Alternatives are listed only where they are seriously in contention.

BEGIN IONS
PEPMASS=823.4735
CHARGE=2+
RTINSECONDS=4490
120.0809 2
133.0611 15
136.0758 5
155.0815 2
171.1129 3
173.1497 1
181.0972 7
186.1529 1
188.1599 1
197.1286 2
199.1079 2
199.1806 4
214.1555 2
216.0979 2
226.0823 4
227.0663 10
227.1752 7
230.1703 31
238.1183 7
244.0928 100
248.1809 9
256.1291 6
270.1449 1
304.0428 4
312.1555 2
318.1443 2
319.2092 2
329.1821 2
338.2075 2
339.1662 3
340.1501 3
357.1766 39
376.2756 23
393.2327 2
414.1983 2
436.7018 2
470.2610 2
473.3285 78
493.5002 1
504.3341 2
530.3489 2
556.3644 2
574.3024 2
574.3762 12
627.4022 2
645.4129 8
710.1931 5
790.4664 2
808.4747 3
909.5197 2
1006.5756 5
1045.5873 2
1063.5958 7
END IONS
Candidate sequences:
1. DQLLLGPTYATPK[TMT6plex] [firm, 99%]
Mass error: +2.1 ppm; Share of listed intensity explained: 86%; Backbone bonds with an ion: 11 of 12; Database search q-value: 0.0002; Protein: Trifunctional enzyme subunit beta, mitochondrial (Hadhb, Q99JY0); Residues: 350-362; Organism: Mus musculus; Order not shown by the fragments: D1-Q2
Fragment annotation: 244.0928 b2, 473.3285 y2, 357.1766 b3, 230.1703 whole tag, 376.2756 y1, 574.3762 y3, 227.0663 b2-NH3, 645.4129 y4, 1063.5958 y8, 227.1752 internal-LL, 181.0972 internal-PT-H2O, 238.1183 internal-GPT-H2O, 256.1291 internal-GPT, 136.0758 imm Y, 1006.5756 y7, 199.1806 internal-LL-CO, 226.0823 b2-H2O, 171.1129 internal-LG, 340.1501 b3-NH3, 808.4747 y5, 339.1662 b3-H2O, 216.0979 a2, 155.0815 internal-GP, 627.4022 y4-H2O, 470.2610 b4, 790.4664 y5-H2O, 199.1079 internal-PT, 1045.5873 y8-H2O, 329.1821 a3, 556.3644 y3-H2O, 909.5197 y6, 270.1449 internal-ATP

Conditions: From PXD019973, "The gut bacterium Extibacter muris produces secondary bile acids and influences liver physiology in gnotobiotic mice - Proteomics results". In terms of species, the sample is from Mus musculus. Experimental condition: material: liver. Protease used: trypsin. MS used: Q Exactive HF.